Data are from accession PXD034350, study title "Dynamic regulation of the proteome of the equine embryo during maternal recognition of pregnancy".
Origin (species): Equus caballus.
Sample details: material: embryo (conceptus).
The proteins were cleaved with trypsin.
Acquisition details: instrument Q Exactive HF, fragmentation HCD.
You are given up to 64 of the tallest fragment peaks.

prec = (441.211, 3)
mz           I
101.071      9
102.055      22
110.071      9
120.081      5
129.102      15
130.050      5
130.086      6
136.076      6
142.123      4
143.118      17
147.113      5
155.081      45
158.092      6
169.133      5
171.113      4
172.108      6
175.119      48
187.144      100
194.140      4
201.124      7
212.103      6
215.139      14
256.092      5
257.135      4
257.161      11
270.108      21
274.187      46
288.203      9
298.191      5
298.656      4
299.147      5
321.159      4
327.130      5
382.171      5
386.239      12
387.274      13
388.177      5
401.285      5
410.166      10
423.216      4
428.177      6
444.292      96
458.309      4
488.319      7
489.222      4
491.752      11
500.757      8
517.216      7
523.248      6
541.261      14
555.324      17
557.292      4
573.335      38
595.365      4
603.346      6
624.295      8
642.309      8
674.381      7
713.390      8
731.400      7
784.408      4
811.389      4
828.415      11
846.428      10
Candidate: [Carbamyl]-RMGESDDSILR (very low)
Fragment assignments:
y1 175.119
immonium E 102.055
y2 288.203
y4 488.319
b4 517.216
y5 603.346
y1-NH3 158.092
b3 388.177
y3 401.285
a4 489.222